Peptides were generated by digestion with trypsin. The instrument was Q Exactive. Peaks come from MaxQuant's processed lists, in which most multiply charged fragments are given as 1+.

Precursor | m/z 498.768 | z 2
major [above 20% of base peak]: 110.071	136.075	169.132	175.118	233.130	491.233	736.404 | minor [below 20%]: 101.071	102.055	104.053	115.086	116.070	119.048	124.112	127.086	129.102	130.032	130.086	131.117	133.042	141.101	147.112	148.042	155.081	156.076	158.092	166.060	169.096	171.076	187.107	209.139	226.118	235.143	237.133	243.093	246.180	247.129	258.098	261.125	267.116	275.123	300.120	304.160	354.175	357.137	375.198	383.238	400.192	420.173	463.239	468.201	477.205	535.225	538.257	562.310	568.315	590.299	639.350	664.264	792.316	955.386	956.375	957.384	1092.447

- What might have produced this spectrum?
    M[Oxidation]LPAGQHVK | 99%

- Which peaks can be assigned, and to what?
  147.112 y1 | 246.180 y2 | 383.238 y3 | 568.315 y5 | 639.350 y6 | 736.404 y7 | 261.125 b2 | 129.102 y1-H2O | 130.086 y1-NH3 | 233.130 a2 | 226.118 internal-PAG | 354.175 internal-PAGQ | 491.233 internal-PAGQH | 590.299 internal-PAGQHV | 101.071 imm Q | 104.053 imm M | 110.071 imm H

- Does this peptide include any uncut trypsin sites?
  Zero missed sites.

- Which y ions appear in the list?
  y1, y2, y3, y5, y6 and y7.

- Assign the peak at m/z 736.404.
  What appears at m/z 736.404 is y7, namely the last 7 residues (PAGQHVK), charge 1+.

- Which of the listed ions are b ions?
  b2.